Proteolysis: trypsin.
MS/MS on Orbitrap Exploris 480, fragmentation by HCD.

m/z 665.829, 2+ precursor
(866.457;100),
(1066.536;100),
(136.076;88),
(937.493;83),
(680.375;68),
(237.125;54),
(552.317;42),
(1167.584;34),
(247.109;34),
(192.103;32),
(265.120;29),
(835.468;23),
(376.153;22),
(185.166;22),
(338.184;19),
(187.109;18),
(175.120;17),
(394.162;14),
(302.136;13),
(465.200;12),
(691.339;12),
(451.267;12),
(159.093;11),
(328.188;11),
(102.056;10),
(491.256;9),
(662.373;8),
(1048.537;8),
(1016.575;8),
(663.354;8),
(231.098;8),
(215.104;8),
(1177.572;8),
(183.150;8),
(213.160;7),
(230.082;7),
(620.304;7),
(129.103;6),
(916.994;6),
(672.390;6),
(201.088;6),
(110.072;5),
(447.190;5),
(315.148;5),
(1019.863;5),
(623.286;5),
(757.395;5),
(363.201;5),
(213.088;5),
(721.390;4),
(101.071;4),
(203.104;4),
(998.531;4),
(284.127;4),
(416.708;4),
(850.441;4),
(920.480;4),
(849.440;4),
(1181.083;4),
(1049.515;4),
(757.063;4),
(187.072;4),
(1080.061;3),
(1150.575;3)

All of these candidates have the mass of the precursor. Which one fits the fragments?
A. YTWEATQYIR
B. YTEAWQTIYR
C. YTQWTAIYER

Answer B: YTEAWQTIYR.

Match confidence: 99%
Fragment assignments:
101.071  imm(Q)
102.056  imm(E)
136.076  imm(Y)
159.093  imm(W)
175.120  y1
201.088  internal-EA
203.104  internal-TE-CO
213.088  internal-TE-H2O
231.098  internal-TE
237.125  a2
247.109  b2-H2O
265.120  b2
284.127  internal-TEA-H2O
302.136  internal-TEA
315.148  internal-WQ
338.184  y2
376.153  b3-H2O
394.162  b3
447.190  b4-H2O
451.267  y3
465.200  b4
552.317  y4
663.354  y5-NH3
680.375  y5
866.457  y6
937.493  y7
1049.515  y8-NH3
1066.536  y8
1167.584  y9